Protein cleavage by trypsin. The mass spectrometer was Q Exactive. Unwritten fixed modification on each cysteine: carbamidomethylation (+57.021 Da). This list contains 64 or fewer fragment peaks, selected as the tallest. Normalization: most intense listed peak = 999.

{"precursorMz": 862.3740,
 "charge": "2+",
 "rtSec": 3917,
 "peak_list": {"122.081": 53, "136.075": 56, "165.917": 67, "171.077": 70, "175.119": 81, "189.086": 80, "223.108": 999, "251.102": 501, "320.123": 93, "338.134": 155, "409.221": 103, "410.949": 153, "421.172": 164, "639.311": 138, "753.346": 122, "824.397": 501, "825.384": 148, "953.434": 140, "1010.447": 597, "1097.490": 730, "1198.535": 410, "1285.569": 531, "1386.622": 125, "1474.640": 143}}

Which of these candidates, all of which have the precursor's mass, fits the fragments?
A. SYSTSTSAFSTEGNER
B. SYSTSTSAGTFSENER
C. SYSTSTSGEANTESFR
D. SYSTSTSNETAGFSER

Answer: C
Matching b and y ions: 8 for A, 8 for B, 13 for C and 8 for D.

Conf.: confident, 99%
Peak labels:
| m/z | ion |
|---|---|
| 175.119 | y1 |
| 409.221 | y3 |
| 639.311 | y5 |
| 753.346 | y6 |
| 824.397 | y7 |
| 953.434 | y8 |
| 1010.447 | y9 |
| 1097.490 | y10 |
| 1198.535 | y11 |
| 1285.569 | y12 |
| 1386.622 | y13 |
| 251.102 | b2 |
| 338.134 | b3 |
| 320.123 | b3-H2O |
| 421.172 | b4-H2O |
| 223.108 | a2 |
| 171.077 | internal ST-H2O |
| 189.086 | internal ST |
| 136.075 | imm. Y |